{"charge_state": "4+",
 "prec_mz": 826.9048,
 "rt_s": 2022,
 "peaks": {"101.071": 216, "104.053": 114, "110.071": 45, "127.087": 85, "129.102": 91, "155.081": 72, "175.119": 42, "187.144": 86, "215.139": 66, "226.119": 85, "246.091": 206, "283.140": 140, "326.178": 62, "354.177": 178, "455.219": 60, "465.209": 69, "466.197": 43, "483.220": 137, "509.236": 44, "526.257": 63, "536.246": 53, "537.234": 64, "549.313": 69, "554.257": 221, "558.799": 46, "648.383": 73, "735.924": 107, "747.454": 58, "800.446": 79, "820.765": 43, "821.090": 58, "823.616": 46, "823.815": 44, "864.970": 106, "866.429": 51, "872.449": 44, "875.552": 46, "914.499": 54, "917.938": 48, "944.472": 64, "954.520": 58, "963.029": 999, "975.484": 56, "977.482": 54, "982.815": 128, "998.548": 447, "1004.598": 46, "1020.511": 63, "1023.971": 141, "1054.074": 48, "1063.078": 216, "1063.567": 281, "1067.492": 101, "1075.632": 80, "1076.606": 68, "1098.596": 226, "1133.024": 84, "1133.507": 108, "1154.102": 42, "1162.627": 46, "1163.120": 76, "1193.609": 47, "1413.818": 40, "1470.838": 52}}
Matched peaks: 1193.609: y20^2+ | 872.449: y22^3+ +TQ | 944.472: y24^3+ +TD | 982.815: y25^3+ +D | 1020.511: y26^3+ +I | 246.091: b2 +MN | 977.482: b17^2+ | 129.102: y1-18 | 101.071: Q immonium | 104.053: M immonium | 110.071: H immonium
Shortlist:
- MNIDTDTQYAFTRPIVSHMC(+71.04)EHINGVLK (confidence 0.30)

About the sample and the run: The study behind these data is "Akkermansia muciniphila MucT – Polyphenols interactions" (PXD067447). This one is from Akkermansia muciniphila ATCC BAA-835. Experimental condition: strain: MucT (ATCC BAA-835); material: cells; medium: basal medium; treatment: vehicle control; time: 12 h. Digestion enzyme: trypsin. Fragmentation: HCD; instrument: Orbitrap Exploris 480.